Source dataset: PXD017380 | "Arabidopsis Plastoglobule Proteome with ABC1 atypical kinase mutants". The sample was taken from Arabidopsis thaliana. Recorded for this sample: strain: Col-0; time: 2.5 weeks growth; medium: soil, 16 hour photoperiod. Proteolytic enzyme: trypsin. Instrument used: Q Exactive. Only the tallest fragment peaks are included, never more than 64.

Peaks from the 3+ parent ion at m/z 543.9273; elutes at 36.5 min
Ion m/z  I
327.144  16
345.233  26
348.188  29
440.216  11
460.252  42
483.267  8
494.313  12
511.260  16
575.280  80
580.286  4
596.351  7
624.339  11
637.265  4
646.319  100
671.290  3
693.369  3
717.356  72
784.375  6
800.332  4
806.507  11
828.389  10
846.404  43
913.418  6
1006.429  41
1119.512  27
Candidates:
- ALYYLC[Carbamidomethyl]EAADDAVR 0.99
Chemical formula: C71H108N18O24S
Precursor mass error: +5.9 ppm
Backbone bonds with an ion: 8 of 13
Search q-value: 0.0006
Observed mass: 1628.760 Da
Order not fixed by the main ion series: A1-Y3, D11-R14
Matched peaks: b3 at 348.188; internal LYY at 440.216; y4 at 460.252; b4 at 511.260; y5 at 575.280; a5 at 596.351; b5 at 624.339; y6 at 646.319; y7 at 717.356; b6 at 784.375; y8-H2O at 828.389; y8 at 846.404; b7 at 913.418; y9 at 1006.429; y10 at 1119.512